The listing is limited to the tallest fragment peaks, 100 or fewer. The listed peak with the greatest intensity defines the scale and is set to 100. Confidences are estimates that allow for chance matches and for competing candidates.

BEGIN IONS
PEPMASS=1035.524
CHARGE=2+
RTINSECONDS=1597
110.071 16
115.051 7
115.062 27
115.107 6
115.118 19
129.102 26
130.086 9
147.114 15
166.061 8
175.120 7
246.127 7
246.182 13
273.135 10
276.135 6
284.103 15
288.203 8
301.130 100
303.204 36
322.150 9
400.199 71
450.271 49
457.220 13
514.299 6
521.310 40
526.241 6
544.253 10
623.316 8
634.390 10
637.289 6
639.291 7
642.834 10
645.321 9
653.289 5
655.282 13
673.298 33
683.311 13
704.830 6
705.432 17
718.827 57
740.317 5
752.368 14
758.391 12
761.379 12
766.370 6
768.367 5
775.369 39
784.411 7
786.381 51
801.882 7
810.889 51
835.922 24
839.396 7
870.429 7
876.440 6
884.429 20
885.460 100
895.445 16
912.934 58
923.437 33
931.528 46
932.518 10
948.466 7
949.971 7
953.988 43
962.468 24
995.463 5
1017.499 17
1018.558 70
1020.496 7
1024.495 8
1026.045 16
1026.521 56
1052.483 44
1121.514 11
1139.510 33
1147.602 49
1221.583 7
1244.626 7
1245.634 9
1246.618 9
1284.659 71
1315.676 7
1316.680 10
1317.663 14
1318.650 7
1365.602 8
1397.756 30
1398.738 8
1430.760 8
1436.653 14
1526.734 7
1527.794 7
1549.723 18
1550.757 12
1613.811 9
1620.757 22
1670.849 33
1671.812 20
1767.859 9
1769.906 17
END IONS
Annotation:
110.07  H immonium
129.10  y1-H2O
130.09  y1-NH3
147.11  y1
246.18  y2
273.14  a2
276.14  AFG internal
301.13  b2
303.20  y3
400.20  b3
450.27  y4
457.22  b4
521.31  y5
526.24  b5-H2O
544.25  b5
634.39  y6
642.83  y12 2+
655.28  b6-H2O
673.30  b6
683.31  b12 2+
705.43  y7
718.83  b13 2+
766.37  b14-H2O 2+
768.37  b7-H2O
775.37  b14 2+
786.38  b7
801.88  b15-H2O 2+
810.89  b15 2+
835.92  y16 2+
884.43  b16 2+
885.46  y17 2+
895.45  a8
912.93  b17 2+
923.44  b8
931.53  y9
953.99  y18 2+
962.47  b18 2+
1018.56  y10
1026.52  parent-H2O 2+
1052.48  b9
1121.51  b10-H2O
1139.51  b10
1147.60  y11
1284.66  y12
1365.60  b12
1397.76  y13
1436.65  b13
1549.72  b14
1613.81  y15
1620.76  b15
1670.85  y16
1769.91  y17
Likeliest peptide: YHVGSELHESPEALAFGVK
Estimated confidence: 99%
Mods: none
Calculated monoisotopic mass: 2069.0218 Da
Share of listed intensity explained: 78%
Backbone bonds with an ion: 17 of 18
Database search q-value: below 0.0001
Measured neutral mass: 2069.033 Da
Apparently also in the isolation window: AVMEAHLAGDAEKVMPEIR, 2+, precursor 1034.03. Ions: y1 175.12, y2 288.20, y4 514.30, b6 639.29, b10 995.46, y11 1244.63, y12 1315.68

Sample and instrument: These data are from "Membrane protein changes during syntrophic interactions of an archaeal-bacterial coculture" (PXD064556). The study's record names Nitratidesulfovibrio vulgaris str. Hildenborough and Methanococcus maripaludis S2. Sample details: treatment: monoculture; material: whole cells; medium: CCMA medium, anaerobic, 37 °C; time: stationary phase. Digested with trypsin. MS instrument: Orbitrap Exploris 480 | fragmentation: HCD.